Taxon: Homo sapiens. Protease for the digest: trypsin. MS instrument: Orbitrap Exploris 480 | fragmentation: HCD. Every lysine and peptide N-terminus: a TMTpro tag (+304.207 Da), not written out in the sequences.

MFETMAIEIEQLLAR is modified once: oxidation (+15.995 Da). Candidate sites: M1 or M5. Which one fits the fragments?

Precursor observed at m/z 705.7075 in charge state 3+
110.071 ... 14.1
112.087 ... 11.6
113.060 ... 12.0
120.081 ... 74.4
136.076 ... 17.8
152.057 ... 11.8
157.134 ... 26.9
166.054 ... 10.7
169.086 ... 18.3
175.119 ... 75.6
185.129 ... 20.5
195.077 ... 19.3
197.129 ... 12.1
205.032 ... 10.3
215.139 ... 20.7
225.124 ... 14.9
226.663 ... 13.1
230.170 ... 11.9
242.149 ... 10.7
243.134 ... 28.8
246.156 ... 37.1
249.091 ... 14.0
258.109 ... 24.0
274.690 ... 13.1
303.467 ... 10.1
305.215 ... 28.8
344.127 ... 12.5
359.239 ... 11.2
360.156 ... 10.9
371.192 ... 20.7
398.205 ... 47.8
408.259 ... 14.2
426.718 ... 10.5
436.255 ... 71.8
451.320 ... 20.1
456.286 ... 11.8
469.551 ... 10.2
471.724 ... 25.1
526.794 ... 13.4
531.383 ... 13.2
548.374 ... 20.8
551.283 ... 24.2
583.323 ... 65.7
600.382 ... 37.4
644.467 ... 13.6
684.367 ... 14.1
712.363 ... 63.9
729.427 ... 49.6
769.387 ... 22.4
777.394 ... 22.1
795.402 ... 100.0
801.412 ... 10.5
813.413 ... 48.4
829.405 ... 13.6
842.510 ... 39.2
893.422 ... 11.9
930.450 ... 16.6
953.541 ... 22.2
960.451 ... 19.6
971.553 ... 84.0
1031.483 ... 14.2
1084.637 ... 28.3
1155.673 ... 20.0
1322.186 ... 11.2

Evidence: b1 at 436.255, b2 at 583.323 and b3 at 712.363. Fits M5. Does not fit M1. It sits on M5: MFETM[+15.9949]AIEIEQLLAR.

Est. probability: 99%
Explained peaks:
ion	m/z
y1	175.119
y2	246.156
y3	359.239
y5	600.382
y6	729.427
y7	842.510
y8	971.553
y9	1084.637
y10	1155.673
b1	436.255
b2	583.323
b3	712.363
b4	813.413
b5	960.451
b6	1031.483
y8-18	953.541
b4-18	795.402
a1	408.259
a3	684.367
internal AI-28	157.134
internal AI	185.129
internal IE-28	215.139
internal IE-18	225.124
internal QL	242.149
internal IE	243.134
internal TM[+15.9949]	249.091
internal EQ	258.109
internal IEQ	371.192
Imm-R-17	112.087
Imm-F	120.081
intact tag	305.215